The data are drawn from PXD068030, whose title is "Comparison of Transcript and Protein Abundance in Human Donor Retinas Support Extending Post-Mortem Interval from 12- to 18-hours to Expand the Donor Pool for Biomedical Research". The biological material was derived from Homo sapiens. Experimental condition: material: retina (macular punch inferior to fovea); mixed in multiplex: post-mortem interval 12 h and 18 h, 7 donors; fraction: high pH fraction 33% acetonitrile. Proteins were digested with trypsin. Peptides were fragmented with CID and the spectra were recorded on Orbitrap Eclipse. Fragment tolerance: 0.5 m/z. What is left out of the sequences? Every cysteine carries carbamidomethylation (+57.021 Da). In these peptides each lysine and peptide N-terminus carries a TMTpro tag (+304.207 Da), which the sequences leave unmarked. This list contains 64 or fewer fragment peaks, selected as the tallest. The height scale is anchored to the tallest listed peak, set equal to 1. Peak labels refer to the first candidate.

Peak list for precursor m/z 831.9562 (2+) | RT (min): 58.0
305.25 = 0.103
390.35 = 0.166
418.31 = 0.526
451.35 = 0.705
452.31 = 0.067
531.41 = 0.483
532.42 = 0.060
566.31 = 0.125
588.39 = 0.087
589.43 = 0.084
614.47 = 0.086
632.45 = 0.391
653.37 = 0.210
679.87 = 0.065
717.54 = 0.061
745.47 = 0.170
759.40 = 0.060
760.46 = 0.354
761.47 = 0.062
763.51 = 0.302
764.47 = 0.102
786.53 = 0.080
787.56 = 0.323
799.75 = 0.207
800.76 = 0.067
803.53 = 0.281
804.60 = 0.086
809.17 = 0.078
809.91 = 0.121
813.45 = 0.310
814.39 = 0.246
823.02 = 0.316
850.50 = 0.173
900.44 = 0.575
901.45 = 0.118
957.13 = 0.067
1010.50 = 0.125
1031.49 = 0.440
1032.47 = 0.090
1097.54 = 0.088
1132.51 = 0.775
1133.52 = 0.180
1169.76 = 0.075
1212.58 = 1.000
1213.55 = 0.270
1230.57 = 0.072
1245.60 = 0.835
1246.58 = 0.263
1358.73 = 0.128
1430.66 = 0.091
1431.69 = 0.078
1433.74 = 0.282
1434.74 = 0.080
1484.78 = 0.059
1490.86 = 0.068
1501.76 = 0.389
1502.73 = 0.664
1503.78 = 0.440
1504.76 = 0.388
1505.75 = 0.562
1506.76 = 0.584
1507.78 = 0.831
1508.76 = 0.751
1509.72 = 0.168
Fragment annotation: 451.35 y1 | 566.31 y2 | 653.37 y3 | 813.45 y4 | 900.44 y5 | 1031.49 y6 | 1132.51 y7 | 1245.60 y8 | 418.31 b1 | 531.41 b2 | 632.45 b3 | 763.51 b4 | 850.50 b5 | 1010.50 b6 | 1097.54 b7 | 1212.58 b8 | 614.47 b3-H2O | 745.47 b4-H2O | 390.35 a1 | 823.02 prec-H2O^2 | 452.31 y1 M+1 | 532.42 b2 M+1 | 764.47 b4 M+1 | 901.45 y5 M+1 | 1032.47 y6 M+1 | 1133.52 y7 M+1 | 1213.55 b8 M+1 | 1246.58 y8 M+1
Assignment: LLTMSCSDK (high)
Modified residues: only the fixed ones
Elemental formula: C58[13C]14H125N13[15N]4O22S2
Calculated monoisotopic mass: 1661.8978 Da
Error: +0.1 ppm
Matched intensity: 52%
Bonds covered: 8 of 8
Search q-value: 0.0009
From protein: Double-stranded RNA-specific editase 1 (ADARB1, P78563)
Position in protein: 551-559
Species: Homo sapiens